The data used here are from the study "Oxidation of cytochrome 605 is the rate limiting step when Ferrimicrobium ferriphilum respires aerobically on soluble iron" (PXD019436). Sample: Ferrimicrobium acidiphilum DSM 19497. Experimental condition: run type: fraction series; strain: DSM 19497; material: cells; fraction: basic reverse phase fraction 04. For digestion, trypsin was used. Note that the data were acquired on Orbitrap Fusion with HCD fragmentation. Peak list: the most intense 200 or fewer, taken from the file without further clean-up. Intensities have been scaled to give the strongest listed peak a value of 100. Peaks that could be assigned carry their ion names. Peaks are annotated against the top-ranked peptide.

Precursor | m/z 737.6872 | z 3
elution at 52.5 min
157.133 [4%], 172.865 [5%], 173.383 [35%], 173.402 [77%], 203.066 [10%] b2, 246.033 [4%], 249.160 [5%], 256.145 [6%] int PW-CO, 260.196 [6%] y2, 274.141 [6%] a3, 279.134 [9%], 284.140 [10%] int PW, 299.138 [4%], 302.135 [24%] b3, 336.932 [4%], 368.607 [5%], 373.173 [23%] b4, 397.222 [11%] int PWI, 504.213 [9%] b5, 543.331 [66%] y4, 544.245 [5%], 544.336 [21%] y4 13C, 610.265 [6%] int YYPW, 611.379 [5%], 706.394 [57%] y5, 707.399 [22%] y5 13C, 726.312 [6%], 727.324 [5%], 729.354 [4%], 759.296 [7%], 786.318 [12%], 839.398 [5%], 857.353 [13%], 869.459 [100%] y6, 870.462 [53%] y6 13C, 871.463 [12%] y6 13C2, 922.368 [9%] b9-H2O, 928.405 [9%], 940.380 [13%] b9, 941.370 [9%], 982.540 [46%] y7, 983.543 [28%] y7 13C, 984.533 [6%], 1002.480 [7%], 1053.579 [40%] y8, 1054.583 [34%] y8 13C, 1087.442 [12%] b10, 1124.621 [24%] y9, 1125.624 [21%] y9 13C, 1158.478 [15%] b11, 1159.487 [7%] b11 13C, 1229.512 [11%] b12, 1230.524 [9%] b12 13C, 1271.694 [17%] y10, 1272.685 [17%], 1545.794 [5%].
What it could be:
1. SDVAMYDSAFAALYYPWIK 99%
Calculated mass: 2210.0394 Da | Error: +0.2 ppm | Bond coverage: 12 of 18 | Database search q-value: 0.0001 | Species: Ferrimicrobium acidiphilum | Precursor neutral mass: 2210.040 Da